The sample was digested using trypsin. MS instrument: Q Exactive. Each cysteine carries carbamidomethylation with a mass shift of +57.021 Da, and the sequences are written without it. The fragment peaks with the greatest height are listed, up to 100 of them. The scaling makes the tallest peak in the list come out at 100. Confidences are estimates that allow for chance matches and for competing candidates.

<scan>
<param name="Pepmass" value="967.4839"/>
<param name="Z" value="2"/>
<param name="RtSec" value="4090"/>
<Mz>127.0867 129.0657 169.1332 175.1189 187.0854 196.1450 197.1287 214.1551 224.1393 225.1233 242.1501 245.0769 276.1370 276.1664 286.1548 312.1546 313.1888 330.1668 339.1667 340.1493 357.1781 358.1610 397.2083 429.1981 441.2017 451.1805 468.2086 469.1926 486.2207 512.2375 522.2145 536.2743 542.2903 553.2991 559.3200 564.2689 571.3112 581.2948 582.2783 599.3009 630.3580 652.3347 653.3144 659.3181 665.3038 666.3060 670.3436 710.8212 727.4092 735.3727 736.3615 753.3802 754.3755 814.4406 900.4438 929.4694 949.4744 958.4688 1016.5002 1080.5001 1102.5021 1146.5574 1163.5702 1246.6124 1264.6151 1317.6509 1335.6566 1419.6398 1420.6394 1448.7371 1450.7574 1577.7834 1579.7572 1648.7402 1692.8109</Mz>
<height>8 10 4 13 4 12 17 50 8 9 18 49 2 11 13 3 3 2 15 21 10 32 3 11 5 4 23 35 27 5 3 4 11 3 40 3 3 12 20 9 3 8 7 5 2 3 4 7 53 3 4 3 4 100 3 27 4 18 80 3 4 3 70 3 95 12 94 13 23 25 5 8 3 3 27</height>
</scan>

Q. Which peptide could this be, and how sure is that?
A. QIDELATFSDSPAPSVTR
P(correct): 90%

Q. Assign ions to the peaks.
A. 175.1189 (y_1), 214.1551 (a_2), 224.1393 (b_2-H2O), 225.1233 (b_2-NH3), 242.1501 (b_2), 245.0769 (internal-DE), 276.1664 (y_2), 339.1667 (b_3-H2O), 340.1493 (b_3-NH3), 357.1781 (b_3), 358.1610 (internal-IDE), 429.1981 (internal-DELA), 451.1805 (internal-TFSD), 468.2086 (b_4-H2O), 469.1926 (b_4-NH3), 486.2207 (b_4), 542.2903 (y_5-NH3), 553.2991 (internal-PAPSVT), 559.3200 (y_5), 571.3112 (a_5), 581.2948 (b_5-H2O), 599.3009 (b_5), 630.3580 (y_6), 652.3347 (b_6-H2O), 653.3144 (b_6-NH3), 670.3436 (b_6), 727.4092 (y_7), 753.3802 (b_7-H2O), 814.4406 (y_8), 900.4438 (b_8-H2O), 929.4694 (y_9), 958.4688 (parent-H2O^2), 1016.5002 (y_10), 1102.5021 (b_10-H2O), 1163.5702 (y_11), 1246.6124 (y_12-H2O), 1264.6151 (y_12), 1317.6509 (y_13-H2O), 1335.6566 (y_13), 1448.7371 (y_14), 1577.7834 (y_15), 1692.8109 (y_16)

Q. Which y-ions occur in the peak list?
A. y1, y2, y5, y6, y7, y8, y9, y10, y11, y12, y13, y14, y15 and y16.

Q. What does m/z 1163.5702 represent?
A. Assignment for m/z 1163.5702: y_11, i.e. the last 11 residues (FSDSPAPSVTR), charge 1+.